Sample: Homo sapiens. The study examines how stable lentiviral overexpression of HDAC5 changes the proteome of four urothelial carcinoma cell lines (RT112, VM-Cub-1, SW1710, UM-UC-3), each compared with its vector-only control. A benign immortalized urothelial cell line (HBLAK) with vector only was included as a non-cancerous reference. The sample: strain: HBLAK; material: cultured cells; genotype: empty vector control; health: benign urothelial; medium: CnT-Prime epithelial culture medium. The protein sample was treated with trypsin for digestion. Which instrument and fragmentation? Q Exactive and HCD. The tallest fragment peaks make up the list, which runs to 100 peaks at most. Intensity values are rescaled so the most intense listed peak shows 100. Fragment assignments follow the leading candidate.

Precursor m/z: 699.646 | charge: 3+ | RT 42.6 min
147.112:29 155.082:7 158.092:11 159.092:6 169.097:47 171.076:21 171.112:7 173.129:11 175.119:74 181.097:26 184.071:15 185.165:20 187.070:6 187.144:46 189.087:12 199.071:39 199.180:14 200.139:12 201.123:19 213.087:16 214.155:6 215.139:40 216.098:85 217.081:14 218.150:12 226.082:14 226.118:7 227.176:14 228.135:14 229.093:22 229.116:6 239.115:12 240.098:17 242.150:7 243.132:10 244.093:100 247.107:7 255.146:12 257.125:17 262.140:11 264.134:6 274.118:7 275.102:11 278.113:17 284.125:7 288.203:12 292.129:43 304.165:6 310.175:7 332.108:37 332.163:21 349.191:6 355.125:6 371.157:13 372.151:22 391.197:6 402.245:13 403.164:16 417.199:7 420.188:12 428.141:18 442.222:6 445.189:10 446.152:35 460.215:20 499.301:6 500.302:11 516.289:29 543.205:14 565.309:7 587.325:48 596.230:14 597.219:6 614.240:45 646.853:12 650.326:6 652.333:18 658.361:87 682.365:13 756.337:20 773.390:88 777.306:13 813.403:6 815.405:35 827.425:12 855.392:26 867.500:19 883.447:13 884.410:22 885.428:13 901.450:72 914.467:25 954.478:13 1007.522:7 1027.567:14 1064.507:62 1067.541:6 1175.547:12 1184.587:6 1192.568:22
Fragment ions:
y1 175.119
y2 288.203
y3 402.245
y4 516.289
y5 587.325
y6 658.361
y7 773.390
y8 901.450
y9 1064.507
y10 1192.568
b2 244.093
b4 446.152
b5 543.205
b6 614.240
b7 777.306
y1-17 158.092
y8-18^2+ 442.222
y10-17 1175.547
b2-18 226.082
b4-18 428.141
b6-18 596.230
a2 216.098
int. PA 169.097
int. DA 187.070
int. ES-28 189.087
int. ES-18 199.071
int. NL-28 200.139
int. DP 213.087
int. ES 217.081
int. NL 228.135
int. NN 229.093
int. QQ 257.125
int. YQ-28 264.134
int. DPA 284.125
int. YQ 292.129
int. ESD 332.108
int. PAY 332.163
int. SDPA 371.157
int. DAAN 372.151
int. YQQ 420.188
Match: [Carbamidomethyl]-GESDPAYQQYQDAANNLR
Conf.: more likely than not, 70%
Competing matches: none of these - less likely, 30%